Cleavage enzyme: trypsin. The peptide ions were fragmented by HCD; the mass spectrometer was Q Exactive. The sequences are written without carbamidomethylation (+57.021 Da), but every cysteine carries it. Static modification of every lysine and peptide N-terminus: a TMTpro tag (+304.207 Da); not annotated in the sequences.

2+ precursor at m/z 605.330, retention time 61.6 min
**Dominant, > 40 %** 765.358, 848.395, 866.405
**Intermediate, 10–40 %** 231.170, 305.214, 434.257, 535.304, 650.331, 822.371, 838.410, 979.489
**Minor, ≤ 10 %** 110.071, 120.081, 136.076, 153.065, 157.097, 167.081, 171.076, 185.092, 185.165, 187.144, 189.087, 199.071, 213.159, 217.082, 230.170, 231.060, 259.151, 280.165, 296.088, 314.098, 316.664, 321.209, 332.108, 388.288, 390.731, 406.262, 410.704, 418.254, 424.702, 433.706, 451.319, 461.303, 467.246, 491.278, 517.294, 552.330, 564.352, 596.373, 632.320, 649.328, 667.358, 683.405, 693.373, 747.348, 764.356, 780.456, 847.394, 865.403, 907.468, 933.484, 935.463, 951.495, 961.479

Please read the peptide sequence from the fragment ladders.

The precursor at m/z 605.330, charge 2+, has a neutral mass of 1208.645 Da.

From a start of one proton (1.007), the b ions read from the N-terminal end:
b1 434.257: +433.250 = E with the terminal +304.21
b2 535.304: +101.047 = T
b3 650.331: +115.027 = D
b4 765.358: +115.027 = D
b5 866.405: +101.047 = T
b6 979.489: +113.084 = L/I
Whole peptide (MH+, less water) minus the last b ion: 212.15 = a gap (could be L/I + V, in either order)

Partial sequence: ETDDTL<gap 212.15>. I and L are not distinguished.

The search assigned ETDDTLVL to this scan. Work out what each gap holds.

212.15 Da is VL, whose residues add up to 212.152.
Calculated mass 1208.646 Da; observed 1208.645 Da.

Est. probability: 0.99
Assigned peaks:
231.170	y_2
434.257	b_1
535.304	b_2
650.331	b_3
765.358	b_4
866.405	b_5
979.489	b_6
213.159	y_2-H2O
517.294	b_2-H2O
632.320	b_3-H2O
747.348	b_4-H2O
848.395	b_5-H2O
961.479	b_6-H2O
406.262	a_1
838.410	a_5
951.495	a_6
189.087	int(TD-CO)
199.071	int(TD-H2O)
217.082	int(TD)
231.060	int(DD)
314.098	int(TDD-H2O)
332.108	int(TDD)
305.214	cleaved tag